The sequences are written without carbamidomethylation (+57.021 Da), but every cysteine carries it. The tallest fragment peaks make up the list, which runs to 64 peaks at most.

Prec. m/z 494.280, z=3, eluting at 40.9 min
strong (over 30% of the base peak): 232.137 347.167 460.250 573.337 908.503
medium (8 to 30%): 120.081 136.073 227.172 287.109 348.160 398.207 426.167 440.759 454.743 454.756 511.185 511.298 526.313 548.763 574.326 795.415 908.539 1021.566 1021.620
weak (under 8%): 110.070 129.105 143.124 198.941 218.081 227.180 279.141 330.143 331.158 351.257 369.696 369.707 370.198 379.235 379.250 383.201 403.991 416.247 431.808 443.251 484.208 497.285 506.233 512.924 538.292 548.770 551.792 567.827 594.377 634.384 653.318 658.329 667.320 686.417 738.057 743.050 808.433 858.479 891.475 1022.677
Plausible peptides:
1. KLHFPDGILIN[+0.9840]GR (confident)
Mods: deamidation on N11; Calculated mass: 1479.8198 Da; Explained intensity: 66%; Backbone bonds with an ion: 9 of 12; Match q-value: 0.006; Observed mass: 1479.818 Da; Order taken from the database: K1-H3, G12-R13
Interpreted peaks: y2 (232.137); y3 (347.167); y4 (460.250); y5 (573.337); y6 (686.417); y8 (858.479); y10²⁺ (551.792); b3 (379.250); b4 (526.313); b6²⁺ (369.696); b7 (795.415); b7²⁺ (398.207); b8 (908.503); b8²⁺ (454.756); b9 (1021.566); b9²⁺ (511.298); b10²⁺ (567.827); y3-NH3 (330.143); b8-NH3 (891.475); a3 (351.257); internal-IL (227.172); imm H (110.070); imm F (120.081)

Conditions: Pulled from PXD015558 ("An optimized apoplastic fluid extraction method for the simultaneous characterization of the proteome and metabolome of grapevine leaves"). This one is from Vitis vinifera. Recorded for this sample: material: leaf apoplastic fluid; extract: apoplastic proteins, methanol/ammonium acetate precipitated, in-gel trypsin digest. Peptides were generated by digestion with trypsin. Spectra from TripleTOF 6600.